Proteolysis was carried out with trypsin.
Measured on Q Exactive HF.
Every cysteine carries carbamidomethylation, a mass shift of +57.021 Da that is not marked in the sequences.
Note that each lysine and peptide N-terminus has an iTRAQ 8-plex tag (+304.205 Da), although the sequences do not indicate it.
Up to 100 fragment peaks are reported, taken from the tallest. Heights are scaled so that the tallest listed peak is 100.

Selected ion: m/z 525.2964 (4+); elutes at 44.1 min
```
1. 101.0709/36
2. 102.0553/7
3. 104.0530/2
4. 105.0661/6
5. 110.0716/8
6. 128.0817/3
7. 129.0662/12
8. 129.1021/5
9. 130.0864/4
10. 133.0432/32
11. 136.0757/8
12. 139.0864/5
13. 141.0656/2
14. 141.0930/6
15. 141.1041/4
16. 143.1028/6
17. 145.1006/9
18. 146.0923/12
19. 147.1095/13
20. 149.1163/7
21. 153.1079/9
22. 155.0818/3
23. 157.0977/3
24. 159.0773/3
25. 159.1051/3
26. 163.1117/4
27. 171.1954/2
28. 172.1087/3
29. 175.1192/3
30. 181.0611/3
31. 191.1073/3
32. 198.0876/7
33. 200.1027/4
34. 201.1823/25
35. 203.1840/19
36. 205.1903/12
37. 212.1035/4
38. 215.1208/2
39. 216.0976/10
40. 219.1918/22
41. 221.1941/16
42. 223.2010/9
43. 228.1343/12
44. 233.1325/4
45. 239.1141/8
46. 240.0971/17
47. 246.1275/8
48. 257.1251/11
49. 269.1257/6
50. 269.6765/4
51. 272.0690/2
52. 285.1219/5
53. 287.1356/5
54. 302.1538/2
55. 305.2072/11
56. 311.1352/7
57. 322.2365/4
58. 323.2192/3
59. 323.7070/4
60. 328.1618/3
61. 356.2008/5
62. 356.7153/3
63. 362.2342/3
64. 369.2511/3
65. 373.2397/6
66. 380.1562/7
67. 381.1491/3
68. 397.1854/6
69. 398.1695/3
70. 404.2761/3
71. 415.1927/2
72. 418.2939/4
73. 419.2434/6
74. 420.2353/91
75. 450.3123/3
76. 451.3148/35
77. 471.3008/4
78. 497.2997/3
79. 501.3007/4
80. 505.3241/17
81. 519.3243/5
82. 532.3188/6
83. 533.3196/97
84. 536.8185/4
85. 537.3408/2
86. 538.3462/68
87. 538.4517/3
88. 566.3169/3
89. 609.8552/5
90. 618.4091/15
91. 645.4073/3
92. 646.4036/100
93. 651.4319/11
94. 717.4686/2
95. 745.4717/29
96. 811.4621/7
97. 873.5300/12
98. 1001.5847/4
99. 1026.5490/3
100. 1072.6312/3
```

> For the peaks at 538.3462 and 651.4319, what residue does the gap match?
For a gap of 113.0857, the match is leucine or isoleucine (L/I), with residue mass 113.0841.

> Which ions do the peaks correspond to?
451.3148: y1
538.3462: y2
269.6765: y2^2
651.4319: y3
811.4621: y4
1026.5490: y6
420.2353: b1
533.3196: b2
646.4036: b3
745.4717: b4
873.5300: b5
1001.5847: b6
1072.6312: b7
505.3241: a2
618.4091: a3
141.0656: internal-AS-H2O
159.0773: internal-AS
172.1087: internal-QA-CO
198.0876: internal-SQ-H2O
200.1027: internal-QA
216.0976: internal-SQ
228.1343: internal-VQ
257.1251: internal-QQ
287.1356: internal-QAS
328.1618: internal-QQA
415.1927: internal-QQAS
101.0709: immonium Q
133.0432: immonium C(cam)

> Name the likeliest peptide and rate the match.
{"DLLVQQASQCLSK": "secure"}

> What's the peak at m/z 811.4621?
The peak at m/z 811.4621 comes from y4, that is, the last 4 residues (CLSK), charge 1+.

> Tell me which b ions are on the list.
b1, b2, b3, b4, b5, b6 and b7.

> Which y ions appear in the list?
y1, y2, y3, y4 and y6.